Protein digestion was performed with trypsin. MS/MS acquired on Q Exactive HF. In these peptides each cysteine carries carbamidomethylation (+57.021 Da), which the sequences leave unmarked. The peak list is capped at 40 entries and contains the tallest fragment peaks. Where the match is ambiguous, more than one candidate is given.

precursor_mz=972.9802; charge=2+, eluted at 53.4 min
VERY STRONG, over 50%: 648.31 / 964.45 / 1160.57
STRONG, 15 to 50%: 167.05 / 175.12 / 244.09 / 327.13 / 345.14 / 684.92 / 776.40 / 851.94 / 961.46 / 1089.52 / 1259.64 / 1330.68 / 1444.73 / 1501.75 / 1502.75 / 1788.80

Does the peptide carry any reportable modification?
Modifications to report: none.

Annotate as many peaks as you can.
175.12  y1
648.31  y5
776.40  y6
1160.57  y10
1259.64  y11
1330.68  y12
1444.73  y13
1501.75  y14
244.09  b2
345.14  b3
327.13  b3-18
964.45  p-17^2+
1502.75  y14 isotope

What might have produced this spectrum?
1) NETVGNAVAQANKPNFDR (confidence 99%)

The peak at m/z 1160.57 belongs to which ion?
m/z 1160.57, ion y10, the last 10 residues (AQANKPNFDR), charge 1+.

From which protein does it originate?
2,3-bisphosphoglycerate-independent phosphoglycerate mutase (gpmI, A0ABN3ZDW6), residues 18 to 35.